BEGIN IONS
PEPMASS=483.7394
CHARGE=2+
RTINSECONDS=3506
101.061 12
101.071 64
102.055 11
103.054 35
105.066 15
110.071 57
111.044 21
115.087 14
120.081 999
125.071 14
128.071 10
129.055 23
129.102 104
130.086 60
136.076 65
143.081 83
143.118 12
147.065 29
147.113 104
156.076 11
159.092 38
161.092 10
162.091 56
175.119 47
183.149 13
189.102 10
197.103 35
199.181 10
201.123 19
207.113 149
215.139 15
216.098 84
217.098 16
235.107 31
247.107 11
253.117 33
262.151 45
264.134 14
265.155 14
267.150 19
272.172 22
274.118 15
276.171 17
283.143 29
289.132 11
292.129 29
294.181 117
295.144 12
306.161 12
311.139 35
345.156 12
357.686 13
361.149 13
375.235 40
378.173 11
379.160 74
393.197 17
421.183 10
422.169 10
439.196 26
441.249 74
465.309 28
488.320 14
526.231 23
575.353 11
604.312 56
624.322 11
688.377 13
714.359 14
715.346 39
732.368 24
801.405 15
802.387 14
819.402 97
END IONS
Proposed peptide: FSQYFFK (high, 99%)
Modified residues: none
Explained intensity: 71%
Bond coverage: 6 of 6
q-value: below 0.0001
Observed mass: 965.464 Da
Explained peaks: 101.071: imm Q | 120.081: imm F | 129.102: y1-18 | 130.086: y1-17 | 136.076: imm Y | 147.113: y1 | 207.113: a2 | 216.098: internal SQ | 217.098: b2-18 | 235.107: b2 | 264.134: internal QY-28 | 267.150: internal FF-28 | 276.171: y2-18 | 283.143: internal YF-28 | 292.129: internal QY | 294.181: y2 | 295.144: internal FF | 311.139: internal YF | 345.156: b3-18 | 361.149: internal SQY-18 | 379.160: internal SQY | 439.196: internal QYF | 441.249: y3 | 526.231: b4 | 604.312: y4 | 715.346: y5-17 | 732.368: y5 | 819.402: y6

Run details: This one is from Drosophila melanogaster. enzyme=trypsin. The mass spectrometer used was Q Exactive, with HCD as the fragmentation method.